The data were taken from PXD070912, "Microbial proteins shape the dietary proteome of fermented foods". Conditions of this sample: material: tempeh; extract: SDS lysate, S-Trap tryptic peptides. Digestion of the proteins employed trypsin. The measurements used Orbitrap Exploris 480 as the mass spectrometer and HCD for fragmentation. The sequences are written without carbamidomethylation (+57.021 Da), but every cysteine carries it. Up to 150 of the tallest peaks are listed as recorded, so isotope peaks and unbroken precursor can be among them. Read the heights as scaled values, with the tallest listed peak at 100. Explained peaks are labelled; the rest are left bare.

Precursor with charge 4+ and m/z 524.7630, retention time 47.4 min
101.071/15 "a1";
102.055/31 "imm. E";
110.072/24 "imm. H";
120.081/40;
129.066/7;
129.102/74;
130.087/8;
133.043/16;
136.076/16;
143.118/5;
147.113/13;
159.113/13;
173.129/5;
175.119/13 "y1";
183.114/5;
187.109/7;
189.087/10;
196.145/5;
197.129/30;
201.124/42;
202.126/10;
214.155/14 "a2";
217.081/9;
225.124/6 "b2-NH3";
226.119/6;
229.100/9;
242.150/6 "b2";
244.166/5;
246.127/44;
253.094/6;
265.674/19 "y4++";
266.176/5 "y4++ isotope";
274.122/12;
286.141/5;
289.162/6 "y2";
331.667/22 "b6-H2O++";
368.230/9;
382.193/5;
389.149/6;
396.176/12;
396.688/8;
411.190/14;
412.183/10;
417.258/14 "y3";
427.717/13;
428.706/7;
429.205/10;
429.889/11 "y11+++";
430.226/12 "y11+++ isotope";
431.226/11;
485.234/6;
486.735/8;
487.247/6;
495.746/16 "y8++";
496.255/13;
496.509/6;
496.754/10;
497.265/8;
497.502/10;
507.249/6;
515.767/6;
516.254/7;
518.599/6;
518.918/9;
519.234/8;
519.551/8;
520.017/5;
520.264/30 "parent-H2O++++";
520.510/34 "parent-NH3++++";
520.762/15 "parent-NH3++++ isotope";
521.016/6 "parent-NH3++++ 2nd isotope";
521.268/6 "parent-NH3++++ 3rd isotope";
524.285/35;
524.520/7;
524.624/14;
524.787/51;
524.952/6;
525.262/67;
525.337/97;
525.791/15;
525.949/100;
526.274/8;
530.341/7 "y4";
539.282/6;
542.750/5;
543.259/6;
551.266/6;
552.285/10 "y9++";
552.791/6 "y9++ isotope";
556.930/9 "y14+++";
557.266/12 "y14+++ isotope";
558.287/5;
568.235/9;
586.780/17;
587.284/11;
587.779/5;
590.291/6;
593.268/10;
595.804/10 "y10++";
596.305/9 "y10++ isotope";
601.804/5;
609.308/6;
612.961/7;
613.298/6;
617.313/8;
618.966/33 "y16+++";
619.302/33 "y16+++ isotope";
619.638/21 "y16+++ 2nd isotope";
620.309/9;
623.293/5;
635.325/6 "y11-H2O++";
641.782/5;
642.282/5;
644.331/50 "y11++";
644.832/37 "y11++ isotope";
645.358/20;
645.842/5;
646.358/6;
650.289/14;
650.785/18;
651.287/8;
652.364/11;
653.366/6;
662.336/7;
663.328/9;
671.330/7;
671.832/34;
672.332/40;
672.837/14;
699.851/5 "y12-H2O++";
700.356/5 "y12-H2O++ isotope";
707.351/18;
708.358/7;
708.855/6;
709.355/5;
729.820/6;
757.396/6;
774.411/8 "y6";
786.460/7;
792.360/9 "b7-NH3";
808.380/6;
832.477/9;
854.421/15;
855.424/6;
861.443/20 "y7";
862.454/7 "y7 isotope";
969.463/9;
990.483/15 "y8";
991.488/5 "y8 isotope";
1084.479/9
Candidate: QLSVDHEPSIESEDIKNR
ID confidence: firm, 99%
Modified residues: none | Formula: C87H142N26O34 | Bond coverage: 12 of 17 | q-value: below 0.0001 | Precursor neutral mass: 2095.023 Da | Order taken from the database: Q1-L2, S3-V4, D5-E7, E13-D14